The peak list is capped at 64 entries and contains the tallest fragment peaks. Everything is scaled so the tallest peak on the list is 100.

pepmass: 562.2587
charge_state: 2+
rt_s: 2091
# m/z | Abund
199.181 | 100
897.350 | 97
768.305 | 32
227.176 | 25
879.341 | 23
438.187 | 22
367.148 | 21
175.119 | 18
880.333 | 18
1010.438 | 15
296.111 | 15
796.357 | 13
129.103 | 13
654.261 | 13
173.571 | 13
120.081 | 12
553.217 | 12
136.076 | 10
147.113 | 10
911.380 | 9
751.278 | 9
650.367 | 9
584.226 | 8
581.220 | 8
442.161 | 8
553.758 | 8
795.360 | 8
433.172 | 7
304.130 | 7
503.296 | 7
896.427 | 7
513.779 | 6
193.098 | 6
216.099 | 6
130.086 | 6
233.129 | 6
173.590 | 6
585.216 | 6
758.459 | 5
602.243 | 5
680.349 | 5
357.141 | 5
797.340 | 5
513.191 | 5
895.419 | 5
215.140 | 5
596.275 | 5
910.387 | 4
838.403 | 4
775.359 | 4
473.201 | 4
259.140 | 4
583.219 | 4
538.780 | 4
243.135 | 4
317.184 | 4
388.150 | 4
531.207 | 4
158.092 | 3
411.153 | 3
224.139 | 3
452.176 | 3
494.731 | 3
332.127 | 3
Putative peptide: LIENTDAAC[+45.9877]K
Estimated confidence: 99%
Modifications: methylthio (MMTS) blocking on C9
Molecular formula: C45H78N12O17S2
Calculated monoisotopic mass: 1122.5049 Da
Precursor mass error: -1.9 ppm
Bonds covered: 9 of 9
Protein: Glutathione S-transferase kappa 1 (Gstk1, Q9DCM2)
Location: 168-177
Protein's organism: Mus musculus
Observed mass: 1122.503 Da
Order not fixed by the main ion series: none
What each peak is: 147.113: y1, 296.111: y2, 367.148: y3, 438.187: y4, 553.217: y5, 654.261: y6, 768.305: y7, 897.350: y8, 1010.438: y9, 227.176: b2, 129.103: y1-H2O, 130.086: y1-NH3, 751.278: y7-NH3, 879.341: y8-H2O, 199.181: a2, 215.140: int IE-CO, 216.099: int NT, 243.135: int IE

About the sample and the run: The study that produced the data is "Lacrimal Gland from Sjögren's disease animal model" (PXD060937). Organism of origin: Mus musculus. Experimental condition: material: lacrimal gland; strain: BALB/c; health: healthy control; time: 38 weeks of age; extract: urea lysate, S-Trap tryptic digest. Protease: trypsin. How were the spectra acquired? On Orbitrap Fusion ETD, using HCD.